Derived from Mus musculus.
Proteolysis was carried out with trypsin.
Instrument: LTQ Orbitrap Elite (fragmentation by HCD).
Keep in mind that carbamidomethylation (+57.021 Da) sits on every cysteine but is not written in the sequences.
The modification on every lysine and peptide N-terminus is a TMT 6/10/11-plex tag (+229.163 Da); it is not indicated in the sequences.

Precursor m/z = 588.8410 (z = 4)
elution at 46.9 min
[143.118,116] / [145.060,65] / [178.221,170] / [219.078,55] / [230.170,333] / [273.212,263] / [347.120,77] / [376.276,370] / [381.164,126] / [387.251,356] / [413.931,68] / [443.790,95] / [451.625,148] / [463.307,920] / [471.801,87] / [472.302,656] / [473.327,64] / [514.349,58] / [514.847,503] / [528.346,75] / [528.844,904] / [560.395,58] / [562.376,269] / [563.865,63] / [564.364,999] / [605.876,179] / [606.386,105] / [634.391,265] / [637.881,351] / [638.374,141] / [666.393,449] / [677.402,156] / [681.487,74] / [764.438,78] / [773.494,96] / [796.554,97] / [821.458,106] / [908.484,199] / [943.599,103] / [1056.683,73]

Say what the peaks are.
376.276,y1
463.307,y2
562.376,y3
677.402,y4
764.438,y5
821.458,y6
908.484,y7
773.494,b3
387.251,b3(2+)
443.790,b4(2+)
943.599,b5
472.302,b5(2+)
1056.683,b6
528.844,b6(2+)
564.364,b7(2+)
637.881,b8(2+)
666.393,b9(2+)
145.060,SG internal
219.078,AM[+15.9949] internal
347.120,SGSD internal
230.170,whole tag

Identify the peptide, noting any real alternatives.
KADIGIAM[+15.9949]GISGSDVSK
Confidence in the match: confident, 99%